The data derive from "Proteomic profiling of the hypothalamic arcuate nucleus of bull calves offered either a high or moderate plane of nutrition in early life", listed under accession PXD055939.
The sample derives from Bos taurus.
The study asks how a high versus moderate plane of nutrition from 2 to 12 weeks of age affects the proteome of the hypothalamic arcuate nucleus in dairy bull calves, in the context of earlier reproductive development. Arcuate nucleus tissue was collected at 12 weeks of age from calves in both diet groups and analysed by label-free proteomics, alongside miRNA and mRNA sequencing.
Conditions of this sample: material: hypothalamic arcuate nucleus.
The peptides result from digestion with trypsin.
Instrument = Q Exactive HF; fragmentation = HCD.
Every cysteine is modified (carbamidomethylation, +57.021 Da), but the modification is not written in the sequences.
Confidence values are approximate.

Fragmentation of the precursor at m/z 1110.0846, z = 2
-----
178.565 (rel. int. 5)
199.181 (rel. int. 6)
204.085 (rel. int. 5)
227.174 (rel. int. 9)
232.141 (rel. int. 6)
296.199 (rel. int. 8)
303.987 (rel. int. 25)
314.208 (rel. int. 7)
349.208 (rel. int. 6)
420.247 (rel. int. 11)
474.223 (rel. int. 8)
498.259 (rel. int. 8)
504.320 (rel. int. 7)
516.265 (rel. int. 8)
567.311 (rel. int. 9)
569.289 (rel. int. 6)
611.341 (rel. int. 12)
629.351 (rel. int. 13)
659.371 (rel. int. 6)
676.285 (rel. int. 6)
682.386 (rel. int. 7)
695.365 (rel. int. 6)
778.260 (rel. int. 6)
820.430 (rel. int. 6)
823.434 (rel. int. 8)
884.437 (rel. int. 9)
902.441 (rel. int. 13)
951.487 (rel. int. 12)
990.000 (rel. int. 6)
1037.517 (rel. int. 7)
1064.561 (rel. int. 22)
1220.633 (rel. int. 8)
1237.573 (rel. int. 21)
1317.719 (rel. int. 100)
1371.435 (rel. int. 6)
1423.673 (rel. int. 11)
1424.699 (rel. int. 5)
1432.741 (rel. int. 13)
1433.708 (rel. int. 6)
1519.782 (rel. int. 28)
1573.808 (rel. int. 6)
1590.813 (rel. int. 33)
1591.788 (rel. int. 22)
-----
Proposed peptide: LLSDTVASDPGVLQQQFATTK
Match confidence: 0.99
PTMs: none | Monoisotopic mass: 2218.1481 Da | Bonds covered: 13 of 20 | Protein match: Microtubule actin crosslinking factor 1 (MACF1, A0AAA9T0L5) | Protein positions: 4022-4042 | Species: Bos taurus | Order not shown by the fragments: D4-V6, P10-V12, T19-K21
Identified fragments: 199.181 a2 | 227.174 b2 | 296.199 b3-18 | 314.208 b3 | 349.208 y3 | 420.247 y4 | 567.311 y5 | 611.341 b6-18 | 629.351 b6 | 659.371 y12^2 | 682.386 b7-18 | 695.365 y6 | 823.434 y7 | 884.437 b9-18 | 902.441 b9 | 951.487 y8 | 1064.561 y9 | 1317.719 y12 | 1432.741 y13 | 1519.782 y14 | 1573.808 y15-17 | 1590.813 y15